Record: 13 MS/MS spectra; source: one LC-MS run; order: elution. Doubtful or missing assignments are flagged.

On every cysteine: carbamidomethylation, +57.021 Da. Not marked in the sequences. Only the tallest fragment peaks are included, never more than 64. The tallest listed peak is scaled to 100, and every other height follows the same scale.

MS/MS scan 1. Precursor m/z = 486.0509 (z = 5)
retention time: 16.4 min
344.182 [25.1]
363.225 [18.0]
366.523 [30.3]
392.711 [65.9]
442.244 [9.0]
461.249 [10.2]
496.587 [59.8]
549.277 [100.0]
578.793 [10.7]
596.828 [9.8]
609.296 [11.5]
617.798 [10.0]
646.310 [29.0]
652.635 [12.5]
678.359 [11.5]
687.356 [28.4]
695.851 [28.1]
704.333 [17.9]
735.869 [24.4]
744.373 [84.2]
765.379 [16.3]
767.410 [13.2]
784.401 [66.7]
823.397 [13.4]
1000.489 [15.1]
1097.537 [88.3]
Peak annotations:
y5++	344.182
y9+++	366.523
y6++	392.711
b9-H2O++	461.249
y13+++	496.587
y9++	549.277
b12++	596.828
y10-NH3++	609.296
y10++	617.798
y11++	646.310
y5	687.356
y12++	695.851
y13-NH3++	735.869
y13++	744.373
y6	784.401
y8	1000.489
y9	1097.537
Proposed peptide: ATAHKLESTPVGHPSEPHFQQK (90%)
Chemical formula: C107H164N32O33 | Intensity explained: 85% | Order not shown by the fragments: A1-T9, S15-E16, H18-K22

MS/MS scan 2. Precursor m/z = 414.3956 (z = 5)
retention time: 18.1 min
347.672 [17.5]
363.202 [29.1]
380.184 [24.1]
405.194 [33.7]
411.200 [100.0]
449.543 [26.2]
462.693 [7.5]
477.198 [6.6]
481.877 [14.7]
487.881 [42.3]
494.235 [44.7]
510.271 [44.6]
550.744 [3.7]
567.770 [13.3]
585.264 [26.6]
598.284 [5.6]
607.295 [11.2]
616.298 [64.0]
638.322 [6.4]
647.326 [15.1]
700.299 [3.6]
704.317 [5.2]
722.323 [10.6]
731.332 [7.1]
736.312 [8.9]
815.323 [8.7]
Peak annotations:
y3	363.202
y10+++	411.200
y11+++	449.543
y12+++	487.881
b4	494.235
y4	510.271
y9++	567.770
int PERSD	585.264
y10-H2O++	607.295
y10++	616.298
y5	647.326
y12-H2O++	722.323
y12++	731.332
Proposed peptide: IHENIDDPERSDHFSTR (99%)
Chemical formula: C86H130N28O32 | Intensity explained: 75% | Order not shown by the fragments: I1-N4, E9-D12, S15-R17

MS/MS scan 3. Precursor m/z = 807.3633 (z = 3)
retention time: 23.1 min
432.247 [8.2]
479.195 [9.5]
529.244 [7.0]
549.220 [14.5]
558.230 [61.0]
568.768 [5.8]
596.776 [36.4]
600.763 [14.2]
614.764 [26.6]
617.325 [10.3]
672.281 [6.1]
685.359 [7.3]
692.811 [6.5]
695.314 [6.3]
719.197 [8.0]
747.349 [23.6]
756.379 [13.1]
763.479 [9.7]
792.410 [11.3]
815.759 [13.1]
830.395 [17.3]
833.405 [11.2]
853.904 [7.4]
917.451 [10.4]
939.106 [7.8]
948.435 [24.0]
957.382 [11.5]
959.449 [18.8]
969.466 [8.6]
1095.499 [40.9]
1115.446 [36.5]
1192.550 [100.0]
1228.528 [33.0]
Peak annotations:
y4	432.247
b10-H2O++	549.220
b10++	558.230
y11++	596.776
b11++	614.764
y6	617.325
y8	833.405
y9	948.435
y10	1095.499
b10	1115.446
y11	1192.550
b11	1228.528
Proposed peptide: SASYEHTSHDLPFDSENAGVEK (90%)
Chemical formula: C103H150N28O40 | Intensity explained: 64% | Order not shown by the fragments: S1-D10, S15-E16, N17-A18, G19-K22

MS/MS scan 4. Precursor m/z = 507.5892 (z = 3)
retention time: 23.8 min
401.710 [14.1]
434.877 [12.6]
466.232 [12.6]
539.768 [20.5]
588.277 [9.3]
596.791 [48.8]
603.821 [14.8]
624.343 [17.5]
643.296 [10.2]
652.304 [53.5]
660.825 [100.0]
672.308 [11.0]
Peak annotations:
y7++	401.710
y8++	466.232
y9++	539.768
y10-NH3++	588.277
y10++	596.791
y11-NH3++	652.304
y11++	660.825
y6-NH3	672.308
Proposed peptide: SLQNFEIGGDRER (90%)
Chemical formula: C63H101N21O23 | Intensity explained: 83% | Order not shown by the fragments: S1-L2, I7-R13

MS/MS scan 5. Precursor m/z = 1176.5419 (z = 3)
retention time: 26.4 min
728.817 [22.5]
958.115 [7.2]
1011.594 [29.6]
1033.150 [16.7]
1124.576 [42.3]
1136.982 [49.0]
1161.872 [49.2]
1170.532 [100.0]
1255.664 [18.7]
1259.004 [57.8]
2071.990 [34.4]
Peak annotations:
b12++	728.817
y10	1011.594
b19++	1136.982
parent-H2O+++	1170.532
y12	1255.664
b21++	1259.004
y19	2071.990
Proposed peptide: [Acetyl]-ASTEPERENREDETEVNEDEDTGAQVAPIVR (60%)

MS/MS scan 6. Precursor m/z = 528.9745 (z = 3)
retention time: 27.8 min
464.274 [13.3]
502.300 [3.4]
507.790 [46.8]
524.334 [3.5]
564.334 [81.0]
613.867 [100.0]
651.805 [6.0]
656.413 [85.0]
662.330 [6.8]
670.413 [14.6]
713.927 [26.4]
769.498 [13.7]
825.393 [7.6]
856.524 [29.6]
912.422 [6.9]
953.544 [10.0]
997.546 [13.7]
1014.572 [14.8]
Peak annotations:
y8++	464.274
y9++	507.790
y4-NH3	524.334
y10++	564.334
y11++	613.867
y12++	670.413
y13++	713.927
y9-NH3	997.546
y9	1014.572
Proposed peptide: ASSIVISGTDIIRPR (90%)
Chemical formula: C68H121N21O22 | Intensity explained: 65% | Order not shown by the fragments: A1-S2, G8-R15

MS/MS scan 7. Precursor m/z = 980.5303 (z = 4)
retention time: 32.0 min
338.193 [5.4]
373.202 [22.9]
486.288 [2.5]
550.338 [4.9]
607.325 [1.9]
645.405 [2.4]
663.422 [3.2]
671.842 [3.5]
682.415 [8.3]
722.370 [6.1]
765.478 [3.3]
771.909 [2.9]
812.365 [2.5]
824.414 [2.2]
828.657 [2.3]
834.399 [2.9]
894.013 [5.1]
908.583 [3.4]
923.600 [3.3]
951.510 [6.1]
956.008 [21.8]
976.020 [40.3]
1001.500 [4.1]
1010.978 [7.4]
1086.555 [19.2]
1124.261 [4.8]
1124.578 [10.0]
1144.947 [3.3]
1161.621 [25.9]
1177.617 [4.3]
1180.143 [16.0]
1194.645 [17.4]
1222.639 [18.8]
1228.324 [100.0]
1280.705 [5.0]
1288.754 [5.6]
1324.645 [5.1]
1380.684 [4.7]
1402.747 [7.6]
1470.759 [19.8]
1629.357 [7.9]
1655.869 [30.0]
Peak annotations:
y3	373.202
y4	486.288
b5	550.338
b11-H2O++	607.325
b6-H2O	645.405
b6	663.422
b12-H2O++	671.842
y6	682.415
b13-H2O++	722.370
y13++	765.478
b14-H2O++	771.909
y16++	894.013
y8	923.600
parent-H2O++++	976.020
y31+++	1161.621
y21++	1180.143
y32+++	1194.645
y33+++	1228.324
y11	1288.754
b25++	1380.684
y26++	1470.759
Proposed peptide: VHTVLISTQHDETVTNDEIAADLKEHVIKPVIPEK (90%)
Chemical formula: C173H284N46O57 | Intensity explained: 63% | Order not shown by the fragments: V1-H2, S7-Q9, H10-V14, T15-I19, A20-D22, L23-K24, H26-V27, I28-K29, P30-V31, P33-K35

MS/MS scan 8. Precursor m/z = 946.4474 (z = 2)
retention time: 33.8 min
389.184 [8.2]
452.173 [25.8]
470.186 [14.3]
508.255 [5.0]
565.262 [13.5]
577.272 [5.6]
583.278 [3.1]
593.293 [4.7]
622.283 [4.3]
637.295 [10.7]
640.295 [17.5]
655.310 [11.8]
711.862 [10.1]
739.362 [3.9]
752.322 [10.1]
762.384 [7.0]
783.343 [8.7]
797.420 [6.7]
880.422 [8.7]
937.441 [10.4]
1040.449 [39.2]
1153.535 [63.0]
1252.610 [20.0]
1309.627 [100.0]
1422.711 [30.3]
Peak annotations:
b5-H2O	452.173
b5	470.186
y4	508.255
b6-H2O	565.262
y9++	577.272
b6	583.278
b7-H2O	622.283
y5	637.295
b7	640.295
y11++	655.310
y12++	711.862
b8	739.362
y6	752.322
y13++	762.384
y7	880.422
parent-H2O++	937.441
y8	1040.449
y9	1153.535
y10	1252.610
y11	1309.627
y12	1422.711
Proposed peptide: [Gln->pyro-Glu]-QGEATLGVICKDEFGER (99%)
Chemical formula: C80H126N22O29S | Intensity explained: 94% | Order not shown by the fragments: Q1-A4, F14-R17

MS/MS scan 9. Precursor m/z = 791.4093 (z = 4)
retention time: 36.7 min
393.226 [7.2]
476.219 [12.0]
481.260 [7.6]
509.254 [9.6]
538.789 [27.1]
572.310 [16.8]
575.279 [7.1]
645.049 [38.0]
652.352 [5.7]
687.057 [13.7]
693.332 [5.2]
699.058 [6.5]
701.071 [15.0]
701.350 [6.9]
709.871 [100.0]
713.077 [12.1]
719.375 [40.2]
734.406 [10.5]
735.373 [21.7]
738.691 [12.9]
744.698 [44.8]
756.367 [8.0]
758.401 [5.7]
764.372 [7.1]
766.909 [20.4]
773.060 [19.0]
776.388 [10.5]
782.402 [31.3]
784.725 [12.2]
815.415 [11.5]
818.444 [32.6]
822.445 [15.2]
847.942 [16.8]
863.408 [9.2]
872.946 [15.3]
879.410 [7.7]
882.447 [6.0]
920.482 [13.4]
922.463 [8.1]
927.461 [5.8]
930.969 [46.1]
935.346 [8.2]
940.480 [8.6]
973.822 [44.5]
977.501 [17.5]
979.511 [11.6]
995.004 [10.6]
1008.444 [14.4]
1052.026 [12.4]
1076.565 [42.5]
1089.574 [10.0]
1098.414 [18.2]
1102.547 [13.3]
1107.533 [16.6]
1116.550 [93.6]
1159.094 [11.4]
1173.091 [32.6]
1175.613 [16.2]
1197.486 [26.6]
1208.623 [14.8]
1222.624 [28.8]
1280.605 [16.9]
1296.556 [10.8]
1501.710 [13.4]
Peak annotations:
y6	572.310
b10++	652.352
b11++	709.871
y7	719.375
b6	734.406
b19+++	744.698
b12++	758.401
b20+++	782.402
b21+++	815.415
y8	818.444
b13++	822.445
y17++	872.946
b7	920.482
b26+++	973.822
b16++	995.004
b18++	1052.026
b19-H2O++	1107.533
b19++	1116.550
b20++	1173.091
b21++	1222.624
y15-H2O	1501.710
Proposed peptide: RPVFSFWLNRDPKSEEGGEIVFGGVDPK (90%)
Chemical formula: C145H216N38O42 | Intensity explained: 49% | Order not shown by the fragments: R1-F6, L8-R10, S14-E16, G23-D26, P27-K28
Probably mixed in: MDSHVYSDYVVPPSYDSLLGK (3+, m/z 791.38): y9 979.511, y10 1076.565, b10 1197.486, b11 1296.556

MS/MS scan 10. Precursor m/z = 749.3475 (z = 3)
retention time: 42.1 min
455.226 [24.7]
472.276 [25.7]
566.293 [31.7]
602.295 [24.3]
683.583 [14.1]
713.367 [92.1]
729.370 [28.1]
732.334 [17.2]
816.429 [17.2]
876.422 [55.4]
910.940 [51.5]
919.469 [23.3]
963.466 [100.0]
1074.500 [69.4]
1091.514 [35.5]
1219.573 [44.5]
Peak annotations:
int PAASQ	455.226
y5	566.293
int PAASQF	602.295
y6	713.367
y7	876.422
y16++	910.940
y8	963.466
y9-NH3	1074.500
y9	1091.514
y10	1219.573
Proposed peptide: DYFPAASQFQQSYFNGFTK (90%)
Chemical formula: C106H140N24O31 | Intensity explained: 81% | Order not shown by the fragments: D1-F3, P4-F9, N15-K19

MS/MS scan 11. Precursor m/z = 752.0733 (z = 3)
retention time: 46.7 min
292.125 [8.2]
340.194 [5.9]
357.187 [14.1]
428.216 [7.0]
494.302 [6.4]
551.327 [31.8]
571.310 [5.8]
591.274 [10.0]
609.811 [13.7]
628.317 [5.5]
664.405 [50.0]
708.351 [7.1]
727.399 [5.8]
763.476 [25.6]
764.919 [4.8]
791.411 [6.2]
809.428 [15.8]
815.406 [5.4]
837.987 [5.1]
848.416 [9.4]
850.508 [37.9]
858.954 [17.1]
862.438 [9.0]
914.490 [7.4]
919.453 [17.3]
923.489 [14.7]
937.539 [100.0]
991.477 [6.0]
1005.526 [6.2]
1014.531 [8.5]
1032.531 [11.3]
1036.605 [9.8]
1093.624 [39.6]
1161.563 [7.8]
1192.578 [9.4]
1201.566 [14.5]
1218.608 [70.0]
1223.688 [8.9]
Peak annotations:
b4	428.216
y4	494.302
y5	551.327
b5	591.274
b11++	609.811
y6	664.405
y7	763.476
b7	848.416
y8	850.508
b8	919.453
y9	937.539
y19-NH3++	1005.526
b9-H2O	1014.531
b9	1032.531
y10	1036.605
y11	1093.624
b10	1161.563
b11-NH3	1201.566
b11	1218.608
Proposed peptide: NLEAYKEALEGVSSVIGYAIK (99%)
Chemical formula: C102H164N24O33 | Intensity explained: 75% | Order not shown by the fragments: N1-A4, K6-E7, Y18-K21

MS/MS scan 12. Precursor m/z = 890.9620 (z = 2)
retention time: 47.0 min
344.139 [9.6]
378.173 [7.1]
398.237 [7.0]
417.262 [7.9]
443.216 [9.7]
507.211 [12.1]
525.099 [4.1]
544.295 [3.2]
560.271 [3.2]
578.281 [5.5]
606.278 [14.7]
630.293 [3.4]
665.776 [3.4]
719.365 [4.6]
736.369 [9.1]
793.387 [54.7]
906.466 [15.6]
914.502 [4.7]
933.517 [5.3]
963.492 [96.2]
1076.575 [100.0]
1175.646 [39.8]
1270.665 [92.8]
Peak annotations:
b4	443.216
int DLDY	507.211
a5	578.281
b5	606.278
y6	736.369
y7	793.387
y8	906.466
y9	963.492
y10	1076.575
y11	1175.646
Proposed peptide: VDLDYVLGIGGFDLER (90%)
Chemical formula: C81H125N19O26 | Intensity explained: 70% | Order not shown by the fragments: V1-D4, G11-R16

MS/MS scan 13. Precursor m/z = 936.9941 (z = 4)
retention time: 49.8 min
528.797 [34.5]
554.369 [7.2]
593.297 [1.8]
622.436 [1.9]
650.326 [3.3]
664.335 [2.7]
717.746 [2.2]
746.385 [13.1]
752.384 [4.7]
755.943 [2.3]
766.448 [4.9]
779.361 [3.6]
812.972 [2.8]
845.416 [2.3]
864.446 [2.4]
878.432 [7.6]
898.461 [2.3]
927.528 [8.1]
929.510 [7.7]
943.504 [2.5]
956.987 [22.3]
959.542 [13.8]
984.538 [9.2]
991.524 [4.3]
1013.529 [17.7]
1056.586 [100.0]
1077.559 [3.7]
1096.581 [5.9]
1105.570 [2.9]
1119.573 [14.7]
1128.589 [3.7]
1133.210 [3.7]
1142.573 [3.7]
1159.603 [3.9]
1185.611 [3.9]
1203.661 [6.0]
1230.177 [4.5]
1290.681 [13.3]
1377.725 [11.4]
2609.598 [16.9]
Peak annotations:
y10++	528.797
b5	554.369
y6	650.326
b7	766.448
b8	929.510
b17++	956.987
b18++	1013.529
y10	1056.586
b19++	1077.559
b20-NH3++	1119.573
y11	1203.661
y12	1290.681
y13	1377.725
Proposed peptide: KALQLPDYPDQKDVDSVLQTLSSFPPIVFAGEAR (90%)
Chemical formula: C170H266N42O53 | Intensity explained: 64% | Order not shown by the fragments: K1-L5, P6-D7, P9-V17, T20-L21, P25-V28, F29-R34

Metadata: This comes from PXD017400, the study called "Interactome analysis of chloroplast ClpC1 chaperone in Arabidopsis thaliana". Origin (species): Arabidopsis thaliana. The sample: material: rosette leaf, StrepTactin affinity eluate. Digestion: trypsin. Instrument used: Q Exactive.